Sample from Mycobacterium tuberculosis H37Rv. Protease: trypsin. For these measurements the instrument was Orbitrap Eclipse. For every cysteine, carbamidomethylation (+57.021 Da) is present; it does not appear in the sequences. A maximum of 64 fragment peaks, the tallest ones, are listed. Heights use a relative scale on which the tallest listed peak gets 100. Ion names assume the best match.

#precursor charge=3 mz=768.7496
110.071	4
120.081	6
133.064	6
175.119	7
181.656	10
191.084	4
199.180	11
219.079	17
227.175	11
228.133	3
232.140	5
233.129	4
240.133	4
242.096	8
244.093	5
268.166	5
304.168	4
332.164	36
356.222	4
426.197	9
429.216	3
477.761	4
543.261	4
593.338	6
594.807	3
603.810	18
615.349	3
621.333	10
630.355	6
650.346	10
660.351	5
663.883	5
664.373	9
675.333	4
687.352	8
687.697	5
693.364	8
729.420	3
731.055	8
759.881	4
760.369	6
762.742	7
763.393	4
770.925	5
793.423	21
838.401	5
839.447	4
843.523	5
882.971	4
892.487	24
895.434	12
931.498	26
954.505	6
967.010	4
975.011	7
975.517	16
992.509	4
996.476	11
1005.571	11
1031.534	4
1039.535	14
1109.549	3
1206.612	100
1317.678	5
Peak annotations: y(1) +R 175.119, y(2) +G 232.140, y(13)^2+ 663.883, y(15)^2+ +DV 770.925, y(16)^2+ +H 839.447, y(17)^2+ +S 882.971, y(18)^2+ +P 931.498, y(19)^2+ +S 975.011, y(19)^3+ 650.346, y(20)^2+ +E 1039.535, y(21)^3+ +I 731.055, b(2) +LI 227.175, b(3) +E 356.222, a(2) 199.180, precursor-H2O^3+ 762.742, imm. H 110.071, y(19)^2+ iso1 975.517
Best match: LIESPSHDVIAVLTRPDAASGR, 90%
PTMs: none; Chemical formula: C99H166N30O33; Calculated mass: 2303.2234 Da; Precursor neutral mass: 2303.227 Da; Residues the ladder does not order: D8-V9, I10-S20